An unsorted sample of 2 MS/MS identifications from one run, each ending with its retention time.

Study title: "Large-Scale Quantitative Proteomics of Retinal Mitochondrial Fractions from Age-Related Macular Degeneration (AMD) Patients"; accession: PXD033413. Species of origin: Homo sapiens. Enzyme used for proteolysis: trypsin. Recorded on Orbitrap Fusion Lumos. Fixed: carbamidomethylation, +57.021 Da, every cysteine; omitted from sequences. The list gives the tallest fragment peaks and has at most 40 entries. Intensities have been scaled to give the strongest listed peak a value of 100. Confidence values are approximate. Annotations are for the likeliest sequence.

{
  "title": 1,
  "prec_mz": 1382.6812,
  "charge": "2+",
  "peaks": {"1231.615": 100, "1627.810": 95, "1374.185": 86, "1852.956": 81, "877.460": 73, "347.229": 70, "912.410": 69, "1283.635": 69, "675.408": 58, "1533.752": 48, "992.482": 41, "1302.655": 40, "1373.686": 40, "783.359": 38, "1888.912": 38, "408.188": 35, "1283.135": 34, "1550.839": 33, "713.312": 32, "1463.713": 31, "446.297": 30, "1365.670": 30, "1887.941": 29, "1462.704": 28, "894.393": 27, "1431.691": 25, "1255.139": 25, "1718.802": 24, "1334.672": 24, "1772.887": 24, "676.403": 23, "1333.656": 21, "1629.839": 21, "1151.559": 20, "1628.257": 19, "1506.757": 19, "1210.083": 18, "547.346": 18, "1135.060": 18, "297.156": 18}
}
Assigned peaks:
- internal GPAA, 297.16
- y3, 347.23
- b5-NH3, 408.19
- y4, 446.30
- y5, 547.35
- y6, 675.41
- b9, 783.36
- y8, 877.46
- b10-H2O, 894.39
- b10, 912.41
- y9, 992.48
- y22²⁺, 1135.06
- y12, 1231.62
- y26²⁺, 1283.14
- y26²⁺ iso1, 1283.64
- y13, 1302.66
- b14, 1333.66
- precursor-H2O²⁺, 1373.69
- precursor-NH3²⁺, 1374.19
- y14, 1431.69
- b15, 1462.70
- b15 iso1, 1463.71
- b16, 1533.75
- y16, 1627.81
- b19, 1772.89
- y18, 1852.96
Matches:
- AQGPAASAEEPKPVEAPAAN[+0.9840]SDQTVTVK (secure, 99%)
Elution time: 43.4 minutes

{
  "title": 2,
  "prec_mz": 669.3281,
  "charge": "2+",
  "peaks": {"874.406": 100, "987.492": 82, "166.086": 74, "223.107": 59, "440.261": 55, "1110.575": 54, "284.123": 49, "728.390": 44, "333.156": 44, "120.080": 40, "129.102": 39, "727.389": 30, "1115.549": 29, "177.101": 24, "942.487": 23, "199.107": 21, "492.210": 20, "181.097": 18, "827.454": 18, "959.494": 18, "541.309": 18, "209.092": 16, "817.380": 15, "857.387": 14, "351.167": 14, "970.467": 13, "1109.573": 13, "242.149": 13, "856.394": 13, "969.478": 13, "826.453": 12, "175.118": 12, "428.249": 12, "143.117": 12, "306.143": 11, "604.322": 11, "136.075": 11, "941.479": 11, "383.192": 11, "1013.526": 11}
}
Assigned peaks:
- immonium F, 120.08
- y1, 166.09
- y2, 223.11
- internal LQ, 242.15
- y3-H2O, 333.16
- y3, 351.17
- b4, 428.25
- b7, 817.38
- b8-H2O, 856.39
- b8-NH3, 857.39
- b8, 874.41
- a9, 959.49
- b9-H2O, 969.48
- b9-NH3, 970.47
- b9, 987.49
- b10, 1115.55
Matches:
- KLADQCTGLQGF (secure, 99%)
Elution time: 59.3 minutes